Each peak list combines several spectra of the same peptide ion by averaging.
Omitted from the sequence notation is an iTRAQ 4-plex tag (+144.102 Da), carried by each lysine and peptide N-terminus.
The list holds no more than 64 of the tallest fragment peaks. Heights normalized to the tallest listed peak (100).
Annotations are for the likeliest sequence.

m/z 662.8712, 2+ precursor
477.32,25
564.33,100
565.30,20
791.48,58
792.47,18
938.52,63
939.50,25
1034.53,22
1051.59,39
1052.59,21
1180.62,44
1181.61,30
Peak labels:
477.32	y_3
564.33	y_4
791.48	y_6
938.52	y_7
1051.59	y_8
1034.53	b_8
565.30	y_4 13C
792.47	y_6 13C
939.50	y_7 13C
1052.59	y_8 13C
Candidates, best first:
1. EIFNISGEK (confident)
Mods: only the fixed ones
Formula: C54[13C]6H97N13[15N]2O18
Backbone bonds with an ion: 6 of 8
Protein match: Chloroplast stem-loop binding protein of 41 kDa b, chloroplastic (CSP41B, Q9SA52)
Location: 269-277
Protein's organism: Arabidopsis thaliana

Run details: Species: Arabidopsis thaliana. Fragmentation technique: CID. Expect fragment mass errors of up to 0.5 m/z.